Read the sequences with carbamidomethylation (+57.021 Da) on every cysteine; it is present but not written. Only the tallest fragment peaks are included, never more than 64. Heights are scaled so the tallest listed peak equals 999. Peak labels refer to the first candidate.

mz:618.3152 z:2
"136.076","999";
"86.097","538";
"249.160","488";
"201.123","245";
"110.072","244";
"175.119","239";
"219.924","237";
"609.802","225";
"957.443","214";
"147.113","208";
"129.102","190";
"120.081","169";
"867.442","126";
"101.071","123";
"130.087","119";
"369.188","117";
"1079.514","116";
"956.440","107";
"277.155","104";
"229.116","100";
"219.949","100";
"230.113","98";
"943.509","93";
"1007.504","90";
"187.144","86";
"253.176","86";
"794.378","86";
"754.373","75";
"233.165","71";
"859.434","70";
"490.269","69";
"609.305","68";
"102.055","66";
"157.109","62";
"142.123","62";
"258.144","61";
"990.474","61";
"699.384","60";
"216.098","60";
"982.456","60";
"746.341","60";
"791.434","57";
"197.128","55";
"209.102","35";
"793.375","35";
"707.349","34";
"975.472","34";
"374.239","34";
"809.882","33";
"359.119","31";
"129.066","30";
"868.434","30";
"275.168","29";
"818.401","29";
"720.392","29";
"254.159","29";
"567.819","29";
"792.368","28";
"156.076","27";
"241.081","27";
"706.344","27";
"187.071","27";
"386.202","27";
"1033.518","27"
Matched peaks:
  175.119 y1 +R
  867.442 y7
  982.456 y8 +D
  1079.514 y9 +P
  254.159 b2 +RP
  369.188 b3 +D
  746.341 b6 +ETF
  859.434 b7 +I
  990.474 b8 +M
  157.109 y1-H2O
  720.392 y6-H2O
  609.305 prec-H2O 2+
  609.802 prec-NH3 2+
  86.097 imm. L/I
  102.055 imm. E
  120.081 imm. F
Candidates, best first:
* RPDETFIMAR (confidence 0.99)
Mods: none; Elemental formula: C53H86N16O16S; Cleavages seen: 7 of 9; Neutral mass: 1234.616 Da

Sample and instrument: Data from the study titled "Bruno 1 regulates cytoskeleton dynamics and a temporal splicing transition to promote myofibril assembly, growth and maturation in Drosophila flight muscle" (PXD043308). This sample is of Drosophila melanogaster origin. Recorded for this sample: material: flight muscle. Proteolysis was carried out with trypsin. Measured on Q Exactive HF (HCD).